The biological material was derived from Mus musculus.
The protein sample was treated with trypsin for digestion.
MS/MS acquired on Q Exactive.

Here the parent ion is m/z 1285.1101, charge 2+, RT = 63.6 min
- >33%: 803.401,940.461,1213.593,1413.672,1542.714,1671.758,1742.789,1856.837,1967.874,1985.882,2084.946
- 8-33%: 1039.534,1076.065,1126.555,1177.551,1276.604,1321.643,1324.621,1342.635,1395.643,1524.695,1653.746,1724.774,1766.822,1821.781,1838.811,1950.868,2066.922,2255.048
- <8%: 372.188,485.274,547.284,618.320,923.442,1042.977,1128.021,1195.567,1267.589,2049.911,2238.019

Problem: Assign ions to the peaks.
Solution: y(5) 547.28, y(6) 618.32, y(8) 803.40, y(9) 940.46, y(10) 1039.53, y(11) 1126.56, y(12) 1213.59, y(13) 1342.64, y(14) 1413.67, y(15) 1542.71, y(16) 1671.76, y(17) 1742.79, y(18) 1856.84, y(19) 1985.88, y(20) 2084.95, y(20)^2+ 1042.98, y(22) 2255.05, y(22)^2+ 1128.02, b(4) 372.19, b(5) 485.27, b(17) 1766.82, y(9)-NH3 923.44, y(13)-H2O 1324.62, y(15)-H2O 1524.70, y(16)-H2O 1653.75, y(17)-H2O 1724.77, y(18)-H2O 1838.81, y(19)-H2O 1967.87, y(20)-H2O 2066.92, y(22)-NH3 2238.02, parent-NH3^2+ 1276.60

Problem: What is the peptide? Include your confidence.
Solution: SQVGIVENAEEAESSVHGQAGQNTK
Certainty: almost certain, 99%

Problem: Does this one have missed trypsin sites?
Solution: There are none.

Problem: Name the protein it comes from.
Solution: Dentin sialophosphoprotein (Dspp, P97399), residues 138 to 162.